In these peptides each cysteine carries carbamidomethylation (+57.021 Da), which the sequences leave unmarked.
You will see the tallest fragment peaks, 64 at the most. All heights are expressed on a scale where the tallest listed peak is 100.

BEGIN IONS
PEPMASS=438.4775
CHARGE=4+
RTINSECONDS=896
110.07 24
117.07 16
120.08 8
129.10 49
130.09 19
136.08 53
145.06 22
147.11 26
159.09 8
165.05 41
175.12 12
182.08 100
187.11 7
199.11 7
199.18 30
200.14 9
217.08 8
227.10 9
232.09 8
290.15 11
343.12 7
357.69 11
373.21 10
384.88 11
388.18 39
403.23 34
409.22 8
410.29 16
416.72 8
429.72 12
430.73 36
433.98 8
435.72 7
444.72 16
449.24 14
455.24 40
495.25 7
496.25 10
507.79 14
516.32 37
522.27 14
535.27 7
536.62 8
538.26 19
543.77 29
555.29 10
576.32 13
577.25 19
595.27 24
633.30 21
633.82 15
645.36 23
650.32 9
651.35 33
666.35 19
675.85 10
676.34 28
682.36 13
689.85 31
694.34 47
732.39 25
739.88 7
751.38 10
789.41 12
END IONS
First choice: SGKDPN(deam)HFRPAGLPEK
Confidence: 95%
Modified residues: deamidation on N6; Elemental formula: C77H119N23O24; Monoisotopic mass: 1749.8798 Da; Share of listed intensity explained: 30%; Protein: Serum amyloid A-1 protein (SAA1, P0DJI8); Residues: 106-121; Species: Homo sapiens; Stretches of unproven order: P5-N6, F8-G12, P14-E15
Marked peaks: 110.07 -> immonium H, 117.07 -> a2, 120.08 -> immonium F, 129.10 -> y1-H2O, 130.09 -> y1-NH3, 145.06 -> b2, 147.11 -> y1, 187.11 -> y3++, 373.21 -> y3, 388.18 -> b4, 416.72 -> y15++++, 433.98 -> precursor-H2O++++, 455.24 -> y12+++, 507.79 -> y9++, 555.29 -> y15+++, 576.32 -> y10++, 633.30 -> b12++, 682.36 -> y12++, 689.85 -> b13++, 739.88 -> y13++

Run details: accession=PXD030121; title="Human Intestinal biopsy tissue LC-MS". This sample is of Homo sapiens origin. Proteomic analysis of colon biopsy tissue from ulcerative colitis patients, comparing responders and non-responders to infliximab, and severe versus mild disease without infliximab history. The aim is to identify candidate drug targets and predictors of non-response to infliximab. Conditions of this sample: material: colon biopsy tissue; clinical group: severe ulcerative colitis; treatment: none (no infliximab history). Proteolysis was carried out with trypsin. The fragmentation method was HCD, and the measurements were made on Orbitrap Exploris 480.